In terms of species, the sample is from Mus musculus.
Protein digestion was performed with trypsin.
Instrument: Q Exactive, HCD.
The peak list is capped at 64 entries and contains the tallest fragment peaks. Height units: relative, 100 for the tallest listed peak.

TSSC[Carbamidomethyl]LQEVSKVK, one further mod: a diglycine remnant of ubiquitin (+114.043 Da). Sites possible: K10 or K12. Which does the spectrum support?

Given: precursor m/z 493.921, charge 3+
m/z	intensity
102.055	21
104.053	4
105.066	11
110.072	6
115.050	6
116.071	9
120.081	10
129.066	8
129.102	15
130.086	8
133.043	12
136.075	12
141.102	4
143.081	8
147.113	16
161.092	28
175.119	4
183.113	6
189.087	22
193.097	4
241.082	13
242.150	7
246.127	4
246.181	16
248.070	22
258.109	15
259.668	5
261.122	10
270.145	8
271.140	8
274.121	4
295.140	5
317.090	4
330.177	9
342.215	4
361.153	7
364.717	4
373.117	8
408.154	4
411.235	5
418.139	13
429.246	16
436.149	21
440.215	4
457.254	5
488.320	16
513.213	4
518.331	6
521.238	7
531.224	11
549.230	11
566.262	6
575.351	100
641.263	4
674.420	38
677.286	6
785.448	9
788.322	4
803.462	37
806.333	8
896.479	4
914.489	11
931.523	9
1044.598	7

Position of the modification: K10. Written out: TSSC[Carbamidomethyl]LQEVSK[GG]VK. Placement on K10 fits y1 at 147.113 and y2 at 246.181; placement on K12 does not.

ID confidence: confident
Explained peaks: immonium E = 102.055 | y1-H2O = 129.102 | y1-NH3 = 130.086 | immonium C(cam) = 133.043 | y1 = 147.113 | a2 = 161.092 | b2 = 189.087 | int(LQ) = 242.150 | int(C[Carbamidomethyl]L-CO) = 246.127 | y2 = 246.181 | int(SC[Carbamidomethyl]) = 248.070 | b3-H2O = 258.109 | int(C[Carbamidomethyl]L) = 274.121 | int(SK[GG]) = 330.177 | int(K[GG]V) = 342.215 | int(SC[Carbamidomethyl]L) = 361.153 | a4 = 408.154 | int(VSK[GG]-H2O) = 411.235 | b4-H2O = 418.139 | int(VSK[GG]) = 429.246 | b4 = 436.149 | y7-H2O^2+ = 457.254 | y3 = 488.320 | a5 = 521.238 | b5-H2O = 531.224 | b5 = 549.230 | y4 = 575.351 | y5 = 674.420 | b6 = 677.286 | y6-H2O = 785.448 | b7-H2O = 788.322 | y6 = 803.462 | b7 = 806.333 | y7-NH3 = 914.489 | y7 = 931.523 | y8 = 1044.598